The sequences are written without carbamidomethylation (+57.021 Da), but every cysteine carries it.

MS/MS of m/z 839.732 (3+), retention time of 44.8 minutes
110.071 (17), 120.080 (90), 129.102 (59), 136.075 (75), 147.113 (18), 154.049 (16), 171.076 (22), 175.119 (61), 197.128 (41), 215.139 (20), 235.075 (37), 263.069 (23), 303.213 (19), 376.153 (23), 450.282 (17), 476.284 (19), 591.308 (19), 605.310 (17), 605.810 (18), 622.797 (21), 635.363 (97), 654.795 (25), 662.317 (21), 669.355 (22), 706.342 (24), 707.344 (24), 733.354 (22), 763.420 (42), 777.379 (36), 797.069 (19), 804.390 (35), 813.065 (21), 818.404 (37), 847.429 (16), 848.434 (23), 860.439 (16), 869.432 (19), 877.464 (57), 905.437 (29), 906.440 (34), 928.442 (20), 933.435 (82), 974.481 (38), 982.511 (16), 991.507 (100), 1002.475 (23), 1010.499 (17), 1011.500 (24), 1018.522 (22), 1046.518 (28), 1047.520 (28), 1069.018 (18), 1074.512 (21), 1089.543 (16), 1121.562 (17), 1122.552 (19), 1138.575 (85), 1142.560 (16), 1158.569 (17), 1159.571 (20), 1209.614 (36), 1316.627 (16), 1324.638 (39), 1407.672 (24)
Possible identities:
1. SM[Oxidation]ADKLAAEIM[Oxidation]DAFNNQGGAFKR, probability 99%
Chemical formula: C106H169N31O36S2 | Theoretical neutral mass: 2516.1788 Da | Share of listed intensity explained: 63% | Backbone bonds with an ion: 16 of 22 | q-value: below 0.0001 | Observed mass: 2516.174 Da | Order taken from the database: S1-M2, A3-L6, G18-A20
Ions assigned:
  120.080 imm F
  171.076 b2-CH4SO
  175.119 y1
  235.075 b2
  263.069 int. M[Oxidation]D
  303.213 y2
  376.153 int. IM[Oxidation]D
  450.282 y3
  605.310 y11++
  605.810 y11++ isotope
  635.363 y6
  654.795 b12++
  662.317 b6
  669.355 b7-CH4SO
  733.354 b7
  763.420 y7
  804.390 b8
  818.404 p-CH4SO+++
  860.439 y8-NH3
  869.432 b9-CH4SO
  877.464 y8
  905.437 a9
  928.442 y17++
  933.435 b9
  974.481 y9-NH3
  991.507 y9
  1018.522 a10
  1046.518 b10
  1047.520 b10 isotope
  1138.575 y10
  1209.614 y11
  1324.638 y12
  1407.672 y13-CH4SO

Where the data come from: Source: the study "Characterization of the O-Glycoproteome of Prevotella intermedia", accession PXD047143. The sample was taken from Prevotella intermedia ATCC 25611 = DSM 20706. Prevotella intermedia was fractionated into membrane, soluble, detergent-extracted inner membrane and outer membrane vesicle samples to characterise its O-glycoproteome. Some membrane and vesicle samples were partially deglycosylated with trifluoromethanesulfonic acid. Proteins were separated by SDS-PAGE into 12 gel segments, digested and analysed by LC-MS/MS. Sample details: strain: ATCC 25611. Protein cleavage by trypsin. These spectra were measured on Orbitrap Fusion Lumos.